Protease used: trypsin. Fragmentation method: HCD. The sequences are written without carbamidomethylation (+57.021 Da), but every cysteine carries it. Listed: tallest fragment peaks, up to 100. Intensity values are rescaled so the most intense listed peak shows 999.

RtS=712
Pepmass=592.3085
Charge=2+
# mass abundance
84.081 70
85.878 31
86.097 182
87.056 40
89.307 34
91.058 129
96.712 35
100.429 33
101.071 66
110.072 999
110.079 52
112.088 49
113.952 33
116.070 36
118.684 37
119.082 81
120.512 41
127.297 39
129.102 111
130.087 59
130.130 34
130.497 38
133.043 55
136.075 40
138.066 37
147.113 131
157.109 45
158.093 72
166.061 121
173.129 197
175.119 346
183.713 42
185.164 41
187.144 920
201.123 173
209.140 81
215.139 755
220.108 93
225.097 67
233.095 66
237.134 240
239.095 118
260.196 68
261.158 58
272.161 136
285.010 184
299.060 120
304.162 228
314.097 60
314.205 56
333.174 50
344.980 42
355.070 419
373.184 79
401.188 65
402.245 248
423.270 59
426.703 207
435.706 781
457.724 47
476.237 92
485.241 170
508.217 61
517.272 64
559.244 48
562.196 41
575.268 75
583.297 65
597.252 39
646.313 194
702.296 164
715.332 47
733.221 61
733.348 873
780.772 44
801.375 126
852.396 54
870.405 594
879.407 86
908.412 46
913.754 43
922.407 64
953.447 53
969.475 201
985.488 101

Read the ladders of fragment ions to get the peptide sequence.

Precursor at m/z 592.3085 and 2+, hence neutral mass 1182.602 Da.

y series, read from the C-terminus, starting from water plus a proton (19.018):
y1 175.119: +156.101 = R
y3 402.245: +227.126 = a gap that fits A + R, or L/I + N, or Q + V (order open)
y4 517.272: +115.027 = D
y5 646.313: +129.041 = E
y6 733.348: +87.035 = S
y7 870.405: +137.057 = H
y8 969.475: +99.070 = V
MH+ minus the last y ion: 214.13 = a gap that fits L/I + T (order open)

b ions read from the N-terminal end; the starting point is a proton (1.007):
b2 215.139: +214.132 = a gap that fits L/I + T (order open)
b3 314.205: +99.066 = V

What the steps support is [gap 214.132]VHSED[gap 227.126]R; they leave the rest open.

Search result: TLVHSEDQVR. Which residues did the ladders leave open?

- TL: calculated 214.132, observed 214.132
- QV: calculated 227.127, observed 227.126
Calculated mass 1182.599 Da; observed 1182.602 Da.

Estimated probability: 0.99
Ion assignments: 110.072 (imm(H)), 187.144 (a2), 733.348 (y6), 435.706 (y7++), 215.139 (b2), 870.405 (y7), 175.119 (y1), 402.245 (y3), 237.134 (int VH), 426.703 (y7-H2O++), 969.475 (y8), 646.313 (y5), 86.097 (imm(L/I)), 485.241 (y8++), 476.237 (y8-H2O++), 209.140 (int VH-CO), 158.093 (y1-NH3), 225.097 (int HS), 101.071 (imm(Q)), 583.297 (precursor-H2O++), 517.272 (y4), 314.205 (b3), 852.396 (y7-H2O), 112.088 (imm(R-NH3)), 715.332 (y6-H2O), 157.109 (y1-H2O)